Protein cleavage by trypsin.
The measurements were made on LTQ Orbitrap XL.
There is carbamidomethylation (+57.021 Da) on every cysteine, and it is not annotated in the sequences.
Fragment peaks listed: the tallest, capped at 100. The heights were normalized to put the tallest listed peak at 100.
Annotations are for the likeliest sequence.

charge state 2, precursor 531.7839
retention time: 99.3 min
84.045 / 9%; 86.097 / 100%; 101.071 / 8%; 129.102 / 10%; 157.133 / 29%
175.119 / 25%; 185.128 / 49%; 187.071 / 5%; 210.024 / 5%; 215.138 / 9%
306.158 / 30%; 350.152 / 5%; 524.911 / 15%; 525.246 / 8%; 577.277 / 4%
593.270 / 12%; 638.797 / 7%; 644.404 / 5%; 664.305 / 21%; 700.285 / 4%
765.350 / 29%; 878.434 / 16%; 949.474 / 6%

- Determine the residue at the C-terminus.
  Arginine (R)

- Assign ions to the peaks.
  imm L/I (86.097), a2 (157.133), y1 (175.119), b2 (185.128), internal AD (187.071), internal LT (215.138), y2 (306.158), y5 (593.270), y6 (664.305), y7 (765.350), y8 (878.434), y9 (949.474)

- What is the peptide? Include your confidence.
  IALTATADMR
Certainty: high

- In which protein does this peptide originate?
  DNA helicase RecQ (recQ, Q88EE9), residues 170 to 179.

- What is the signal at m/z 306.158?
  m/z 306.158 corresponds to y2, i.e. the last 2 residues (MR), charge 1+.

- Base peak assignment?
  m/z: 86.097 | Ion: imm L/I | Description: the immonium ion of leucine or isoleucine

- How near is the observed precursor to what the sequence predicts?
  The computed m/z is 531.7842; the error is therefore -0.6 ppm.